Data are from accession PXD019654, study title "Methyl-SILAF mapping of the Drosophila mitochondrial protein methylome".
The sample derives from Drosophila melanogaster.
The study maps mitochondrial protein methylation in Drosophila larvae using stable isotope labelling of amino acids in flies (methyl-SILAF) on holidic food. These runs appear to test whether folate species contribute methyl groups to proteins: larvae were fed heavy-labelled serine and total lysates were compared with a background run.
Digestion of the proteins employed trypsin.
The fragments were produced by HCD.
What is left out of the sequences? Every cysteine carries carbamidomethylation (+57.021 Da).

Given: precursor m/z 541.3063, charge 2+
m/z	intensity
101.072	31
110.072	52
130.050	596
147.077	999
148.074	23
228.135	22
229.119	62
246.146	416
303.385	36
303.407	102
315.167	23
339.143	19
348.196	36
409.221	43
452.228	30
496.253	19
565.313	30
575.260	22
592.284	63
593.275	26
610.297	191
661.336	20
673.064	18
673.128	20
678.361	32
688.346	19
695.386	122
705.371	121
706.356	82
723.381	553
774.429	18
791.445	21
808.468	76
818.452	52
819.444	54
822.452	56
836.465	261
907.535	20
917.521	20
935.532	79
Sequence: IGTHSNLIVQ 99%
Modified residues: none; Chemical formula: C47H80N14O15; Calculated mass: 1080.5928 Da; Intensity explained: 90%; Protein: Probable enoyl-CoA hydratase, mitochondrial (Echs1, Q7JR58); Organism: Drosophila melanogaster; Observed mass: 1080.598 Da; Specificity: one end was not made by the enzyme; Order not fixed by the main ion series: I1-H4
Marked peaks: 147.077: y1; 246.146: y2; 409.221: b4; 496.253: b5; 610.297: b6; 723.381: b7; 836.465: b8; 935.532: b9; 130.050: y1-NH3; 228.135: y2-H2O; 229.119: y2-NH3; 592.284: b6-H2O; 593.275: b6-NH3; 705.371: b7-H2O; 706.356: b7-NH3; 818.452: b8-H2O; 819.444: b8-NH3; 917.521: b9-H2O; 695.386: a7; 808.468: a8; 907.535: a9; 315.167: int(SNL); 339.143: int(HSN); 452.228: int(HSNL); 101.072: imm. Q; 110.072: imm. H